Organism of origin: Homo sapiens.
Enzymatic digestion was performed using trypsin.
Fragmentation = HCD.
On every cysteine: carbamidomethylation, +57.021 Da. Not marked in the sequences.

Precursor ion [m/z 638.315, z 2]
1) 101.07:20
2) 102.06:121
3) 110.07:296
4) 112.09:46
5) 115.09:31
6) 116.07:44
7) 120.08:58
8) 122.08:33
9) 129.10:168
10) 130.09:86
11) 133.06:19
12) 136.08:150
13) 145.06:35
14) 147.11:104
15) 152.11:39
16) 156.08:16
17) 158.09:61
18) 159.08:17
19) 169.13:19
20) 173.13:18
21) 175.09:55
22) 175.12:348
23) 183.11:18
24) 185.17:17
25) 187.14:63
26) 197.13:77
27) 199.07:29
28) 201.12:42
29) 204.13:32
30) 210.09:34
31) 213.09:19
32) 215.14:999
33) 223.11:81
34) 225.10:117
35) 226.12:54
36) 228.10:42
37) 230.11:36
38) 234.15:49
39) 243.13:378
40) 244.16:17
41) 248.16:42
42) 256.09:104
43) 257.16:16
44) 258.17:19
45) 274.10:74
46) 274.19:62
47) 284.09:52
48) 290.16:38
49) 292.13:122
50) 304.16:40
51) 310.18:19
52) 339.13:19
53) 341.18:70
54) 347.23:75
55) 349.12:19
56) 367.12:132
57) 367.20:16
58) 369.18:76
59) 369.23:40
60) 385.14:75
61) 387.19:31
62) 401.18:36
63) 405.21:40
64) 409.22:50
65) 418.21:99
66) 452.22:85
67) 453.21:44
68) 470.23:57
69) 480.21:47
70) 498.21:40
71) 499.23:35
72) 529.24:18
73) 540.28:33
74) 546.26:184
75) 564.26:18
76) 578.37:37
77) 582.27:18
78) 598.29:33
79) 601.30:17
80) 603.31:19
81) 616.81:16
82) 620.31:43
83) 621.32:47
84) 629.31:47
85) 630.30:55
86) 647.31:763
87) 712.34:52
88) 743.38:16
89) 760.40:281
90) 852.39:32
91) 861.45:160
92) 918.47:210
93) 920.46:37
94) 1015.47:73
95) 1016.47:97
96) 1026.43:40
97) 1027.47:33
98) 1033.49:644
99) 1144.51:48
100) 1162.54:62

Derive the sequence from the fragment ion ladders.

Precursor m/z 638.315 at 2+ works out to 1274.615 Da neutral mass.

From a start of water plus a proton (19.018), the y ions read from the C-terminal end:
y1 175.12: +156.10 = R
y2 304.16: +129.04 = E
y3 418.21: +114.05 = N
y4 546.26: +128.05 = Q
y5 647.31: +101.05 = T
y6 760.40: +113.09 = L/I
y7 861.45: +101.05 = T
y8 918.47: +57.02 = G
y9 1033.49: +115.02 = maybe D
y10 1162.54: +129.05 = E
What remains between the final y ion and the whole peptide (MH+)? 113.08 = L/I

So far the sequence reads LE<gap 115.02>GTLTQNER, with masses in place of the unread parts. Read L as L or I.

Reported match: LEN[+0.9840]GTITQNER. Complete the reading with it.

115.02 Da is N[+0.9840], whose residues add up to 115.027.
Calculated mass 1274.610 Da; observed 1274.615 Da.

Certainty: 0.99
What each peak is:
175.12	y1
304.16	y2
418.21	y3
546.26	y4
647.31	y5
760.40	y6
861.45	y7
918.47	y8
1033.49	y9
1162.54	y10
243.13	b2
158.09	y1-NH3
401.18	y3-NH3
529.24	y4-NH3
1015.47	y9-H2O
1016.47	y9-NH3
215.14	a2
159.08	int GT
230.11	int TQ
256.09	int N[+0.9840]GT-H2O
274.10	int N[+0.9840]GT
387.19	int N[+0.9840]GTI
101.07	imm(Q)
102.06	imm(E)
112.09	imm(R-NH3)